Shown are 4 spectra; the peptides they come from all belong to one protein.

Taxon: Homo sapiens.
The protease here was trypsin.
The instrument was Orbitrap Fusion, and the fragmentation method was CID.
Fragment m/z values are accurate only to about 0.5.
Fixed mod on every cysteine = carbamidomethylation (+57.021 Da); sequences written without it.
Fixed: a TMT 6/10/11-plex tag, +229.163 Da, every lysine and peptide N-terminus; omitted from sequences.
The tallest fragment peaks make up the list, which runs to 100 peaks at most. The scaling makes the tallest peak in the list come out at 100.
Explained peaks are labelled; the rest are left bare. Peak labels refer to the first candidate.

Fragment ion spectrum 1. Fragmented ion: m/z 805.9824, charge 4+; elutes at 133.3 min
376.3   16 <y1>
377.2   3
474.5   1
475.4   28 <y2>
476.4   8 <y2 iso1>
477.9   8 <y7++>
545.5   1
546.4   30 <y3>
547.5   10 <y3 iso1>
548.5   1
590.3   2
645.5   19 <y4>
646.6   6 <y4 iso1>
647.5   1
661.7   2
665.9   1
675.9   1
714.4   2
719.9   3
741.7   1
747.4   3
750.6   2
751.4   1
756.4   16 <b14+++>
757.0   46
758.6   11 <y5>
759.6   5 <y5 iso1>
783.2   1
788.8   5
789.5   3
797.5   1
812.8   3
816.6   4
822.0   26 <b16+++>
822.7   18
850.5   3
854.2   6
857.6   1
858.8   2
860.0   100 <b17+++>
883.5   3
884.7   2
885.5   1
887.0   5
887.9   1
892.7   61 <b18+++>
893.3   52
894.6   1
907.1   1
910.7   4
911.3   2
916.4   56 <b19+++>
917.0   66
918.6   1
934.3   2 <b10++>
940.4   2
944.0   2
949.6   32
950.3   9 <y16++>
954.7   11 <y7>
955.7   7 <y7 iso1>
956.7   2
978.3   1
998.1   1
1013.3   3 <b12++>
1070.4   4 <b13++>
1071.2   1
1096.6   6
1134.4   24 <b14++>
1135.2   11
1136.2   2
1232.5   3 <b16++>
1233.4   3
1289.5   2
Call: FKDKDFALDVSANQPVLVAVK
Confidence in the match: high, 99%

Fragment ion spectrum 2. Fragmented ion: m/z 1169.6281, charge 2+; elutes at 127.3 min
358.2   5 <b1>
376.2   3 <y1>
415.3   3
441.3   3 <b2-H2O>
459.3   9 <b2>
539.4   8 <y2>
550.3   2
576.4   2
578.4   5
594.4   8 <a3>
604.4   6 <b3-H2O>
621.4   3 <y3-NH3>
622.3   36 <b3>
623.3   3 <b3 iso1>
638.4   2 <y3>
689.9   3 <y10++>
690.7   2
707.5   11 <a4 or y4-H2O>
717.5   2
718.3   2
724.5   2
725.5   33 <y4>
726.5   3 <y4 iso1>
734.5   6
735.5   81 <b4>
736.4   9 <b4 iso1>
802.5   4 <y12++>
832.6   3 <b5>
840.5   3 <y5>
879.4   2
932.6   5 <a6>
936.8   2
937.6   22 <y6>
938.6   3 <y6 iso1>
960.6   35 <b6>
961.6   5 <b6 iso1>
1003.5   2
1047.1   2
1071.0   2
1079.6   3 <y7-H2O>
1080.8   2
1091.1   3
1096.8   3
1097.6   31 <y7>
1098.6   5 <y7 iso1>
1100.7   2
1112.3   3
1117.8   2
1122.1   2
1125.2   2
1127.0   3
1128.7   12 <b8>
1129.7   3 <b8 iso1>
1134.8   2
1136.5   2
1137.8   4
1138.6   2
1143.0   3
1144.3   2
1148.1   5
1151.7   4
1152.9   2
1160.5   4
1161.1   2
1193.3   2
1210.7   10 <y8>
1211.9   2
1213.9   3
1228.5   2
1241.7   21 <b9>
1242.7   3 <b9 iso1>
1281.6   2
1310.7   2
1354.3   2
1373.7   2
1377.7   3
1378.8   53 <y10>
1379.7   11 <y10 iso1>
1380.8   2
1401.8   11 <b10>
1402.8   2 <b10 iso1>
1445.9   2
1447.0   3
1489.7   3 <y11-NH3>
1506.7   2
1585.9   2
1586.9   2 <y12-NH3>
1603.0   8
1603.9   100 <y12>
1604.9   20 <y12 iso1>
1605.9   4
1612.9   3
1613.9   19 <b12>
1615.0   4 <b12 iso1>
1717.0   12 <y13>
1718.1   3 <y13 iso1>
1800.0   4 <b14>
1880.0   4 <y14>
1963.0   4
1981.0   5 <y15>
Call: QTYLPQPAICPDSVYK
Confidence in the match: high, 99%

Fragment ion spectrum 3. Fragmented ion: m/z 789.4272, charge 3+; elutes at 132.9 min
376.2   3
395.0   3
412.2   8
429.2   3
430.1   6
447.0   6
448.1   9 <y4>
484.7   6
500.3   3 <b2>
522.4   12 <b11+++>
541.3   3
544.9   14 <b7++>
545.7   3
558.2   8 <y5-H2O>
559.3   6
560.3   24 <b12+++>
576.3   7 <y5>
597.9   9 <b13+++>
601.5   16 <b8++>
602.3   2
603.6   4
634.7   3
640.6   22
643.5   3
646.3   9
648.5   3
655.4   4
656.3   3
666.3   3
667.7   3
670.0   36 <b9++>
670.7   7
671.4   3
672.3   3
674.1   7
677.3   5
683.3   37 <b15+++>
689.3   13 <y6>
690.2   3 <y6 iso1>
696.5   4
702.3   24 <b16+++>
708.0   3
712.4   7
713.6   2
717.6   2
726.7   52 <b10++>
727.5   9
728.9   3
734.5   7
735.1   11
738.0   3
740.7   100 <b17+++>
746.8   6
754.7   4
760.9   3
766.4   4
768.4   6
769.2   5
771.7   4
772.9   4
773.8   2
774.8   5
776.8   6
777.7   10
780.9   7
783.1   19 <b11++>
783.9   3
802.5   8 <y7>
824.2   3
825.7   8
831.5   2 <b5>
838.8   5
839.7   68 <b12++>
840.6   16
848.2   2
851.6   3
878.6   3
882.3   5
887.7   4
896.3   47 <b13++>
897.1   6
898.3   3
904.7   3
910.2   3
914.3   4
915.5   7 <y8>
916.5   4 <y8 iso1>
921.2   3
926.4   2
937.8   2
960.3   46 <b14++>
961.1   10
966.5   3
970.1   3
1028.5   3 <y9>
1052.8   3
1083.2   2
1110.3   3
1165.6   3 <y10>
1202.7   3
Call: NRPSFQEIHLLLLQQGDE
Confidence in the match: high, 99%

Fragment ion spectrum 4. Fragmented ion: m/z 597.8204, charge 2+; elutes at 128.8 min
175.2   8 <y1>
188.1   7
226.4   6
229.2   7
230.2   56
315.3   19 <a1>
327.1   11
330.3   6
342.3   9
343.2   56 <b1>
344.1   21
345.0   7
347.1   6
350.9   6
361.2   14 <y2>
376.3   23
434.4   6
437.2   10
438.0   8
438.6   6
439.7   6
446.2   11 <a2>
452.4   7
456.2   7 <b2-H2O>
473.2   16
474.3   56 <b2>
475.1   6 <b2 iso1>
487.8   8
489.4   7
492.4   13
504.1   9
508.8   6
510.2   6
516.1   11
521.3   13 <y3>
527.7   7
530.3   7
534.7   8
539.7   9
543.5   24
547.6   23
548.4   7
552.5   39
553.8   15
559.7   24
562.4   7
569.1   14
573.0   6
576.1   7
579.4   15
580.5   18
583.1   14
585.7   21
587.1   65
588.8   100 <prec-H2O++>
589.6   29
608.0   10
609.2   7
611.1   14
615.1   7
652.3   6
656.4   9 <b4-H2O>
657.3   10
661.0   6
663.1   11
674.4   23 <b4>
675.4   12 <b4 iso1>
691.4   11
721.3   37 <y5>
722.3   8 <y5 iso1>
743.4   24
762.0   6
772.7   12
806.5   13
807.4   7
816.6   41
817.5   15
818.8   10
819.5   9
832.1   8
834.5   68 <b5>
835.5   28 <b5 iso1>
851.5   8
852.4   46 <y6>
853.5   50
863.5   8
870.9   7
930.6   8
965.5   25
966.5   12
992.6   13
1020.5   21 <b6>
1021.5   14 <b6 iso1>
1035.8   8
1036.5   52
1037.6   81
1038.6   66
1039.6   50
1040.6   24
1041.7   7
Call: LMLSCWR
Confidence in the match: high, 99%

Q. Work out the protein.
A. Discoidin domain-containing receptor 2 (DDR2, Q16832).

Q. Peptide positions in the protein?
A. FKDKDFALDVSANQPVLVAVK (588-608), QTYLPQPAICPDSVYK (811-826), LMLSCWR (827-833), NRPSFQEIHLLLLQQGDE (838-855).

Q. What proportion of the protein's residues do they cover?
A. 7%, that is 62 of 855 residues.